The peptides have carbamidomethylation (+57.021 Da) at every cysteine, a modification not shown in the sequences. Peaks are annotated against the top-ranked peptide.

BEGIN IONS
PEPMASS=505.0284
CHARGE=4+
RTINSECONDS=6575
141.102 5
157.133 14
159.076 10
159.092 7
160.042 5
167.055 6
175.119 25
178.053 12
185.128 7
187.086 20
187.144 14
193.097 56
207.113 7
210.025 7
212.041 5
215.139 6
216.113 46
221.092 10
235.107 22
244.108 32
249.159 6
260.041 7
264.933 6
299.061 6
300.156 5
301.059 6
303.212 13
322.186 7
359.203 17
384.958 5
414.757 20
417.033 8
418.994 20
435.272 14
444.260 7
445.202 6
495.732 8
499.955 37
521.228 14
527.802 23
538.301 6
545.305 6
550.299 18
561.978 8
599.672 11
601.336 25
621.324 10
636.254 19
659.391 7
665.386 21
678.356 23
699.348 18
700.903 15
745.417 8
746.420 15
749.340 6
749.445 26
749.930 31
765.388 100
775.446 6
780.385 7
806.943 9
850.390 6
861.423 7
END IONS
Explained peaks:
175.12,y1 +R
414.76,y7^2
527.80,y9^2 +PE
601.34,y10^2 +F
665.39,y11^2 +K
700.90,y12^2 +A
499.96,y13^3 +P
806.94,y14^2 +D
538.30,y14^3
561.98,y15^3 +A
599.67,y16^3 +L
221.09,b2 +GY
193.10,a2
300.16,LAD internal
444.26,PAKF internal
First choice: GYLADPAKFPEARLELAR
Confidence: 0.99
Calculated monoisotopic mass: 2016.0793 Da | Matched intensity: 29% | Bond coverage: 10 of 17 | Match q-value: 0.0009 | Source protein: Large ribosomal subunit protein uL15m (MRPL15, Q9P015) | Location: 221-238 | Order taken from the database: G1-Y2, P10-E11, A12-A17
Likely interfering peptide: GWSQDLFR [z=2] - b2 244.11, y2 322.19, y3 435.27, y4 550.30, y5 678.36, y6 765.39

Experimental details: Organisms in this study: Homo sapiens and Mus musculus. Protease: trypsin. These spectra were measured on Q Exactive.